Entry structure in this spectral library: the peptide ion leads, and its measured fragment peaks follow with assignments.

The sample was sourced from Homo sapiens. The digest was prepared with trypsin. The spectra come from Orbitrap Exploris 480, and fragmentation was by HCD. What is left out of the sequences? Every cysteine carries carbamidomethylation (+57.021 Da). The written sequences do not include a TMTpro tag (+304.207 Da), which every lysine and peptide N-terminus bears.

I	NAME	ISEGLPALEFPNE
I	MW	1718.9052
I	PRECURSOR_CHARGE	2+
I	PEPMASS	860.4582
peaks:
'115.086','2.2'
'116.070','2.7'
'120.080','11.7' (imm(F))
'141.102','5.6' (internal PA-CO)
'148.060','2.1' (y1)
'167.081','4.4'
'169.097','13.0' (internal PA)
'184.107','6.0' (internal PN-CO)
'185.055','1.4'
'195.076','1.3'
'203.066','2.2'
'212.102','32.1' (internal PN)
'213.086','5.5'
'217.133','4.1' (internal FP-CO)
'226.082','1.2'
'228.049','3.7'
'230.113','1.5'
'230.169','1.9'
'243.133','4.5' (internal LE)
'244.092','2.0' (y2-H2O)
'245.076','10.1' (y2-NH3)
'245.128','3.5' (internal FP)
'254.186','1.7'
'262.102','23.6' (y2)
'282.180','8.0' (internal LPA)
'296.123','2.8'
'305.213','3.5' (intact tag)
'314.134','1.3'
'324.118','5.6'
'341.145','3.9' (y3-H2O)
'342.128','19.4' (y3-NH3)
'359.155','62.4' (y3)
'383.228','2.7'
'390.302','5.7' (a1)
'402.742','2.7'
'411.222','13.2' (internal PALE)
'418.297','18.7' (b1)
'451.268','11.9'
'486.786','3.2'
'489.196','1.8' (y4-NH3)
'505.329','5.7' (b2)
'506.223','11.8' (y4)
'530.296','1.5'
'558.290','2.4' (internal PALEF)
'606.377','2.0' (a3)
'616.360','1.5' (b3-H2O)
'634.371','11.9' (b3)
'673.382','1.4' (b4-H2O)
'690.391','1.5'
'691.392','44.5' (b4)
'758.471','1.3'
'776.481','28.1' (a5)
'786.465','5.6' (b5-H2O)
'803.473','2.8'
'804.476','100.0' (b5)
'901.528','4.0' (b6)
'944.570','4.0' (a7)
'972.565','28.7' (b7)
'1057.654','2.5' (a8)
'1085.650','9.0' (b8)
'1186.696','2.2' (a9)
'1214.691','16.1' (b9)
'1333.765','2.1' (a10)
'1361.760','3.1' (b10)
Assignment confidence: confident, 99%

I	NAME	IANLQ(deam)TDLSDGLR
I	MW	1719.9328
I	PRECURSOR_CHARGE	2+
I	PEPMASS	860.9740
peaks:
'110.071','15.0'
'112.087','4.7' (imm(R-NH3))
'120.081','33.2'
'136.076','17.6'
'138.055','7.0'
'143.118','7.5'
'155.081','5.2'
'158.092','12.6' (y1-NH3)
'159.091','8.9'
'169.133','5.1'
'173.128','4.6'
'175.119','38.9' (y1)
'183.112','4.2'
'197.128','4.0'
'230.170','27.2'
'232.176','8.3'
'283.140','4.4'
'288.203','4.7' (y2)
'304.230','3.9'
'305.214','33.8' (intact tag)
'310.187','5.1'
'323.225','25.7'
'328.197','6.5' (y3-NH3)
'345.224','100.0' (y3)
'376.250','4.3'
'388.287','10.4'
'390.303','22.1' (a1)
'404.283','6.4'
'418.298','42.9' (b1)
'440.282','5.1'
'451.319','29.8'
'489.335','11.8' (b2)
'508.340','4.4'
'547.282','5.2' (y5)
'564.402','3.8'
'603.377','18.1' (b3)
'626.346','8.6'
'660.366','61.5' (y6)
'688.467','4.6' (a4)
'690.930','3.8'
'716.460','13.9' (b4)
'775.394','5.0' (y7)
'845.503','14.3' (b5)
'851.966','5.6' (prec-H2O^2)
'852.461','10.3' (prec-NH3^2)
'876.439','14.3' (y8)
'1005.489','7.1' (y9)
'1061.577','19.6' (b7)
'1118.569','5.6' (y10)
'1232.609','11.3' (y11)
'1303.648','27.0' (y12)
'1376.726','8.4' (b10)
'1416.728','6.1' (b11-NH3)
'1491.777','8.2'
'1543.781','5.5'
'1545.792','4.2'
'1546.800','7.8'
'1547.803','8.9'
'1548.800','10.4'
'1559.815','6.9'
'1560.805','22.2'
'1563.814','36.7'
'1565.818','52.1'
'1566.819','55.2'
Assignment confidence: confident, 99%